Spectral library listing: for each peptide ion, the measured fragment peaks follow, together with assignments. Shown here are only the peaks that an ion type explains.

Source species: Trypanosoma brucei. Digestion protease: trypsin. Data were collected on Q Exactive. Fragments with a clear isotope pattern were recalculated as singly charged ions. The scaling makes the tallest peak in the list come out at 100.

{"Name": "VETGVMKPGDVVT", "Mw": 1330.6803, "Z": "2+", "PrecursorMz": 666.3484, "x": [102.056, 104.053, 120.066, 201.124, 219.133, 229.117, 330.166, 369.179, 387.187, 468.244, 548.279, 587.310, 715.400, 846.434, 1002.530, 1014.491, 1103.585, 1113.568], "int": [20, 23, 30, 100, 28, 93, 21, 34, 20, 29, 21, 35, 16, 54, 19, 31, 44, 40], "label": ["y1-H2O", "immonium M", "y1", "a2", "y2", "b2", "b3", "b4-H2O", "b4", "b5-H2O", "b11-H2O^2", "y6", "y7", "y8", "y10", "b10", "y11", "b11"]}
How sure: very high, 99%

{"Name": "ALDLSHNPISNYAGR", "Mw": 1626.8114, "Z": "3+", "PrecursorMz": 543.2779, "x": [110.072, 136.076, 157.134, 175.119, 185.129, 300.157, 303.177, 429.238, 466.240, 580.283, 667.317, 722.355, 751.374, 877.454, 991.498], "int": [39, 36, 86, 37, 38, 12, 15, 10, 11, 13, 100, 21, 44, 54, 19], "label": ["immonium H", "immonium Y", "a2", "y1", "b2", "b3", "y3", "internal-LDLS", "y4", "y5", "y6", "y13^2", "b7", "y8", "y9"]}
How sure: very high, 99%

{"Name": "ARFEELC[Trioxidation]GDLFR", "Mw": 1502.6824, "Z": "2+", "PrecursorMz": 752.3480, "x": [102.056, 120.081, 158.093, 175.119, 211.119, 228.148, 305.161, 322.188, 375.212, 435.272, 476.260, 504.258, 550.300, 605.306, 607.321, 633.300, 718.389, 746.386], "int": [10, 24, 6, 66, 22, 15, 6, 87, 8, 63, 6, 30, 25, 9, 100, 49, 18, 55], "label": ["immonium E", "immonium F", "y1-NH3", "y1", "b2-NH3", "b2", "y2-NH3", "y2", "b3", "y3", "a4", "b4", "y4", "a5", "y5", "b5", "a6", "b6"]}
How sure: high, 90%

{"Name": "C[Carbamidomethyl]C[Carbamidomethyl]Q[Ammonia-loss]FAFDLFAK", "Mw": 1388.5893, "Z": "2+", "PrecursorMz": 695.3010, "x": [120.081, 129.102, 130.087, 147.113, 201.124, 218.150, 219.114, 321.069, 334.141, 365.219, 376.187, 432.100, 447.224, 478.303, 579.168, 593.330, 650.202, 740.397, 811.433, 958.506], "int": [100, 33, 18, 31, 20, 12, 6, 8, 21, 58, 17, 96, 7, 14, 27, 25, 5, 62, 70, 13], "label": ["immonium F", "y1-H2O", "y1-NH3", "y1", "y2-NH3", "y2", "internal-FA", "b2", "internal-AFD", "y3", "internal-FDL", "b3", "internal-AFDL", "y4", "b4", "y5", "b5", "y6", "y7", "y8"]}
How sure: high, 90%